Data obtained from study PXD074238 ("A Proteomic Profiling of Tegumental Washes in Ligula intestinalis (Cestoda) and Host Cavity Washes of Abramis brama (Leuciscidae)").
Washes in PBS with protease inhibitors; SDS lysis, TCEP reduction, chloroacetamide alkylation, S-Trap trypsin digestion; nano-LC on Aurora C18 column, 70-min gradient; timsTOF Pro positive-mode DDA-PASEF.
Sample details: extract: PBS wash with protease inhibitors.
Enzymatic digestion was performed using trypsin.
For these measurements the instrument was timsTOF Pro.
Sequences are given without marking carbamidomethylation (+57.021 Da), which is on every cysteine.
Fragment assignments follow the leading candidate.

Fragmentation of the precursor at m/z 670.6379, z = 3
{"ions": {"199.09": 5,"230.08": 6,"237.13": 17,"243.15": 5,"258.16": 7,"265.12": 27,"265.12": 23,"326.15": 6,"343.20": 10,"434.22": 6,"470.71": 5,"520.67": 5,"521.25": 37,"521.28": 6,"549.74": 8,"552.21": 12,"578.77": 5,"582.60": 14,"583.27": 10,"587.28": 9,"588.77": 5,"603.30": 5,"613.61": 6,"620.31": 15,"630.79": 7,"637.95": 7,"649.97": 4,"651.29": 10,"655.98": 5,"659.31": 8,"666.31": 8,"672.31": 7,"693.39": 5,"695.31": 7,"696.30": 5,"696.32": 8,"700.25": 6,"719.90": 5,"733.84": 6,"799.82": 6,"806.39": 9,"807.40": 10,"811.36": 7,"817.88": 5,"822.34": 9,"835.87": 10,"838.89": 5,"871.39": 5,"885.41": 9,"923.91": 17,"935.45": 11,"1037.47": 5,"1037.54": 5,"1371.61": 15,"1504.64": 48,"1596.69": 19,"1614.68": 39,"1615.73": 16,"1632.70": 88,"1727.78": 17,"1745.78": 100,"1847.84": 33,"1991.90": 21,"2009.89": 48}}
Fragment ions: nothing assigned
Leading candidate: not identified